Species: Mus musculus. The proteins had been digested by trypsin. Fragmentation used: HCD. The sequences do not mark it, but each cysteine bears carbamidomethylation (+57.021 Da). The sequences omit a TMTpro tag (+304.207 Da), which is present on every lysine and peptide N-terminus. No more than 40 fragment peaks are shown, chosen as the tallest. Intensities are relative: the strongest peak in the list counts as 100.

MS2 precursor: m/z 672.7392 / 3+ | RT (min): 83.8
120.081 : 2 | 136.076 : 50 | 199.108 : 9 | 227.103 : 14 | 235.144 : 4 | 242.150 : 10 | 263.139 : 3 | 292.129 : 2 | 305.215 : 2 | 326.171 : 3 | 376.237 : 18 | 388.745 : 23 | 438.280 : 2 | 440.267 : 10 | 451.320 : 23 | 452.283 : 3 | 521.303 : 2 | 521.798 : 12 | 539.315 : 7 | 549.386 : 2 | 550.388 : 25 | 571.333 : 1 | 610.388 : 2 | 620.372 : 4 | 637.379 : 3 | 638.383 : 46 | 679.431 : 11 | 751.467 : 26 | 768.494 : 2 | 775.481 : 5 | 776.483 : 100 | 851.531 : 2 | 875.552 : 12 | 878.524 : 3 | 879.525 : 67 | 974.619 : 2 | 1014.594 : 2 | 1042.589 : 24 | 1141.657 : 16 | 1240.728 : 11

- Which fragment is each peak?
  451.32 = y1 | 550.39 = y2 | 679.43 = y3 | 776.48 = y4 | 388.75 = y4++ | 875.55 = y5 | 438.28 = y5++ | 974.62 = y6 | 452.28 = b1 | 539.32 = b2 | 638.38 = b3 | 751.47 = b4 | 879.53 = b5 | 1042.59 = b6 | 1141.66 = b7 | 1240.73 = b8 | 521.30 = b2-H2O | 620.37 = b3-H2O | 610.39 = a3 | 851.53 = a5 | 1014.59 = a6 | 199.11 = internal PE-CO | 227.10 = internal PE | 235.14 = internal YV-CO | 242.15 = internal LQ | 263.14 = internal YV | 292.13 = internal QY | 326.17 = internal VPE | 120.08 = Imm-F | 136.08 = Imm-Y | 305.22 = whole tag

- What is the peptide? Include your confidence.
  1) FSVLQYVVPEVK, probability 0.99

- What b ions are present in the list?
  b1, b2, b3, b4, b5, b6, b7 and b8.